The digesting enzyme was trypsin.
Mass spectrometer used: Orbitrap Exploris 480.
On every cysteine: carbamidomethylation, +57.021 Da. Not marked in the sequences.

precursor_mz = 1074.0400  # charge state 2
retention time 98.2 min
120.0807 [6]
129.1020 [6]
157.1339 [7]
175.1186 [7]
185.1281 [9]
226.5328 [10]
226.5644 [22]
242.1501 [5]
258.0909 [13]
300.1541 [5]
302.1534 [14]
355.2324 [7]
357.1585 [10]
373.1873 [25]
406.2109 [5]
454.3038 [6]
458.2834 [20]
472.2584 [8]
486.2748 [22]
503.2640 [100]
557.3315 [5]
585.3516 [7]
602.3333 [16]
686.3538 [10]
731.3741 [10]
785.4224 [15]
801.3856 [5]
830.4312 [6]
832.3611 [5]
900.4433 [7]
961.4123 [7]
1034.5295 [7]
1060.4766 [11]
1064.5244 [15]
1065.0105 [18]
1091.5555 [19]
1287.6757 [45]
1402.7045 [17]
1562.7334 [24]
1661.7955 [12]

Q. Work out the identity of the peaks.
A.
imm. F: 120.0807
y1-H2O: 129.1020
a2: 157.1339
b2: 185.1281
int(PC): 258.0909
int(LMG): 302.1534
int(VPC): 357.1585
b4: 373.1873
y3: 406.2109
b5: 486.2748
y4: 503.2640
y5: 602.3333
y6: 731.3741
y9: 1034.5295
y10: 1091.5555
y12: 1287.6757
y13: 1402.7045
y14: 1562.7334
y15: 1661.7955

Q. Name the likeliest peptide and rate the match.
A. ALMGLVCDPVGGFVEVPCVK
Certainty: confident, 99%